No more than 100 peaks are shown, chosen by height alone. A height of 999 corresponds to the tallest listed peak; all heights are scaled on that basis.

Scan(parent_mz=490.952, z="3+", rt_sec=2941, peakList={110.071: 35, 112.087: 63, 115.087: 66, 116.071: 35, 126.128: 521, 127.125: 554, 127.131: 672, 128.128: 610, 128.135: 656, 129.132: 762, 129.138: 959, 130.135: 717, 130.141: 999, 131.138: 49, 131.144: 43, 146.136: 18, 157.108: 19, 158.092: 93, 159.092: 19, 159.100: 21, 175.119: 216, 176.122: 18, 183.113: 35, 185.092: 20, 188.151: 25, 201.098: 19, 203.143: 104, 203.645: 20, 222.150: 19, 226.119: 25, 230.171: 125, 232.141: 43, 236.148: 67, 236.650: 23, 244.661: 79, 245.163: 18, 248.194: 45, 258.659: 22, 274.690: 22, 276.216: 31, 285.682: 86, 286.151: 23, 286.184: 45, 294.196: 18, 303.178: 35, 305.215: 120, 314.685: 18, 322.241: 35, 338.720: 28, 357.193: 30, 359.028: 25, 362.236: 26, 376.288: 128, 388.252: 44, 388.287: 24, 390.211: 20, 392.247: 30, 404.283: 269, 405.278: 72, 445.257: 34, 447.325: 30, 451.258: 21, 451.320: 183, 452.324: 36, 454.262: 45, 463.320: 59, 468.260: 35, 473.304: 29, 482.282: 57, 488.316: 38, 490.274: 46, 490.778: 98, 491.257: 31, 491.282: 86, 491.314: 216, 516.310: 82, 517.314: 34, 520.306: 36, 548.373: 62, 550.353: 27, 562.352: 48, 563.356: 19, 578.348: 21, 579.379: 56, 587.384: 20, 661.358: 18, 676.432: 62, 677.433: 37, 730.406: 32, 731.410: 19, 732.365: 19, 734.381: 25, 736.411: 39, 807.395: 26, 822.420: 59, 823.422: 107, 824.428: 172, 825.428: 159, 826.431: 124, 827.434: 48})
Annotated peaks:
ion	m/z
reporter	130.141
reporter	129.138
reporter	129.132
reporter	130.135
reporter	127.131
reporter	128.135
reporter	128.128
reporter	127.125
reporter	126.128
y1	451.320
intact tag	305.215
y2	548.373
reporter	131.138
reporter	131.144
b2	520.306
y1 isotope	452.324
b1	392.247
y2^2	274.690
Peptide: [TMTpro]-SQTSTNPK[TMTpro], 90%
PTMs: a TMTpro tag on the N-terminus and a TMTpro tag on K8
Formula: C50[13C]14H109N13[15N]4O21
Matched intensity: 62%
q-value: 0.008
Source protein: Regulation of nuclear pre-mRNA domain-containing protein 2 (RPRD2, Q5VT52)
Species: Homo sapiens

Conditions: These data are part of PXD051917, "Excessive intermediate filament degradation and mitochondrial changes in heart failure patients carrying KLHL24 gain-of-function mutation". Species: Homo sapiens. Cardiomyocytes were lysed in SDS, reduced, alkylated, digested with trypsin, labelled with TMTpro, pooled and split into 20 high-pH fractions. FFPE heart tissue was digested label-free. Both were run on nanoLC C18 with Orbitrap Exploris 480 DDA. The sample was digested using trypsin. Fragmentation: HCD; instrument: Orbitrap Exploris 480.